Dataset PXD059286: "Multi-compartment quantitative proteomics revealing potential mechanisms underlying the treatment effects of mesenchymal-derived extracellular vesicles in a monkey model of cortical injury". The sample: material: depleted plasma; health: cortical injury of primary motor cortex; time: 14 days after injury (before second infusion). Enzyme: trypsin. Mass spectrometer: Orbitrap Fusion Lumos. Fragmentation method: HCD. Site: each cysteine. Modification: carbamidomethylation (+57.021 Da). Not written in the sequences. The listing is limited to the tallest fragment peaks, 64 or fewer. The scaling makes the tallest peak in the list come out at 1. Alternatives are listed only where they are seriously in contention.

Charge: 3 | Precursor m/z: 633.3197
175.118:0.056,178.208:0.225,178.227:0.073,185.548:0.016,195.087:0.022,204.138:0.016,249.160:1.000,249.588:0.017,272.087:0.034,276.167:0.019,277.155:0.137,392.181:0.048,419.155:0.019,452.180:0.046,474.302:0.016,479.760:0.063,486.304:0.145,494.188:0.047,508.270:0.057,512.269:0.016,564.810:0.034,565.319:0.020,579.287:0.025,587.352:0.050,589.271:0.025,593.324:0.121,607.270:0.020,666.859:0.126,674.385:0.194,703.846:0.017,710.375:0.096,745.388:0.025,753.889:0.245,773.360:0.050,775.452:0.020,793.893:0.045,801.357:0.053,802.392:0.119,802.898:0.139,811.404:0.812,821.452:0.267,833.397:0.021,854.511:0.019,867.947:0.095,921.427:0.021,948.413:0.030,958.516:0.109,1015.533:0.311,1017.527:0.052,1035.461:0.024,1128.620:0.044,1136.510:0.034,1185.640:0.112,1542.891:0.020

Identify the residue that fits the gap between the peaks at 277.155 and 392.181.
Spacing 115.026 -> aspartate (D), residue mass 115.027.

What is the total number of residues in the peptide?
Peptide length = 17 residues.

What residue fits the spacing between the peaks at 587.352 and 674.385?
Observed difference: 87.033. Matching residue: serine (S). Residue mass: 87.032.

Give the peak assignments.
| m/z | ion |
|---|---|
| 175.118 | y1 |
| 195.087 | int GH |
| 249.160 | a2 |
| 276.167 | y2 |
| 277.155 | b2 |
| 392.181 | b3 |
| 479.760 | y8^2+ |
| 486.304 | y4 |
| 508.270 | y9^2+ |
| 564.810 | y10^2+ |
| 587.352 | y5 |
| 593.324 | y11^2+ |
| 666.859 | y12^2+ |
| 674.385 | y6 |
| 710.375 | y13^2+ |
| 753.889 | y14^2+ |
| 802.392 | y15-H2O^2+ |
| 802.898 | b15-H2O^2+ |
| 811.404 | y15^2+ |
| 821.452 | y7 |
| 867.947 | y16^2+ |
| 958.516 | y8 |
| 1015.533 | y9 |
| 1128.620 | y10 |
| 1185.640 | y11 |

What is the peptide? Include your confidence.
YIDSSFGLGHFSTPLTR, 0.99